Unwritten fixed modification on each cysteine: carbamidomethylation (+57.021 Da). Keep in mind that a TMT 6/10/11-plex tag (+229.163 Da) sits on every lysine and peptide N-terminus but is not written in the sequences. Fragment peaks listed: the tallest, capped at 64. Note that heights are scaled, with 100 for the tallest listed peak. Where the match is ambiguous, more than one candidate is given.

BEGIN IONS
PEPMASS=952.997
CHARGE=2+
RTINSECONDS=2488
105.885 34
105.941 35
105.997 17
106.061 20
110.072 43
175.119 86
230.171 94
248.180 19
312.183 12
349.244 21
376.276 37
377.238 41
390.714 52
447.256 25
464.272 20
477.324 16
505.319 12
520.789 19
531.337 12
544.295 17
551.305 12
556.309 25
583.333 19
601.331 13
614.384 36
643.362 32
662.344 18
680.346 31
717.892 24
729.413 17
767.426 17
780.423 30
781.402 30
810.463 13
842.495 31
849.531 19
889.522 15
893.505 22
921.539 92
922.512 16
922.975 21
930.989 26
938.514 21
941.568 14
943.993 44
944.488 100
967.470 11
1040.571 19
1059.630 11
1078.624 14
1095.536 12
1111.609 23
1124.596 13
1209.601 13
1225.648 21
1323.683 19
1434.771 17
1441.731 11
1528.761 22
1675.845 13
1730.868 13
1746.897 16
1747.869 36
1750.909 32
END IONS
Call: FSSETWQNLGTLHR
Est. probability: 0.99
Other possibilities: none
Modified residues: only the fixed ones
Intensity explained: 42%
Protein: Putative protein-lysine deacylase ABHD14B (Abhd14b, Q6DGG1)
Location: 43-56
Species: Rattus norvegicus
Assignments:
110.072 → immonium H
175.119 → y(1)
230.171 → cleaved tag
312.183 → y(2)
349.244 → a(1)
377.238 → b(1)
464.272 → b(2)
551.305 → b(3)
583.333 → y(5)
662.344 → b(4)-H2O
680.346 → b(4)
781.402 → b(5)
810.463 → y(7)
938.514 → y(8)
943.993 → parent-H2O 2+
944.488 → parent-NH3 2+
967.470 → b(6)
1095.536 → b(7)
1124.596 → y(9)
1225.648 → y(10)
1441.731 → y(12)
1528.761 → y(13)
1730.868 → b(13)

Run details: The sample was obtained from Rattus norvegicus. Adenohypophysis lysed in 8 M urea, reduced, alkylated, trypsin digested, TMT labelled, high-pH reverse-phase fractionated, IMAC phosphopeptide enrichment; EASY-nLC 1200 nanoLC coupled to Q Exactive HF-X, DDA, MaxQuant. The sample was digested using trypsin. Fragmentation | HCD.